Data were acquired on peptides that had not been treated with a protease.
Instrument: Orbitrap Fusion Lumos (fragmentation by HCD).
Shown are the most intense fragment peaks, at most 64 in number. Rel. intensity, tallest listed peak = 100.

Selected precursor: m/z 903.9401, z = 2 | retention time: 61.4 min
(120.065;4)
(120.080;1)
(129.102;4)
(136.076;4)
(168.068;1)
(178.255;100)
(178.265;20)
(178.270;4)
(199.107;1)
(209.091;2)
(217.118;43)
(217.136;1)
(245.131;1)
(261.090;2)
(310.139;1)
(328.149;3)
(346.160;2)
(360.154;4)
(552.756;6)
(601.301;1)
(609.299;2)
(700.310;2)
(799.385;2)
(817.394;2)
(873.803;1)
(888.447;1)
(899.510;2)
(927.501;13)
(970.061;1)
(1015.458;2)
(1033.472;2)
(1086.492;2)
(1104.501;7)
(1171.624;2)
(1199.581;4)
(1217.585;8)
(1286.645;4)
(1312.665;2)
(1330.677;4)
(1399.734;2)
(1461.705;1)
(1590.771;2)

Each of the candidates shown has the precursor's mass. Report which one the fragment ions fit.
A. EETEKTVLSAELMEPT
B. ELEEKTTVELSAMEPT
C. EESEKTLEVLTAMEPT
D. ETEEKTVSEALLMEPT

Option D.

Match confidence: high
Labelled peaks: {"120.065": "y1", "199.107": "y2-H2O", "217.118": "y2", "328.149": "y3-H2O", "346.160": "y3", "552.756": "b10++", "609.299": "b11++", "700.310": "b6-H2O", "799.385": "b7-H2O", "817.394": "b7", "1015.458": "b9-H2O", "1033.472": "b9", "1086.492": "b10-H2O", "1104.501": "b10", "1199.581": "b11-H2O", "1217.585": "b11", "1312.665": "b12-H2O", "1330.677": "b12", "1461.705": "b13", "1590.771": "b14"}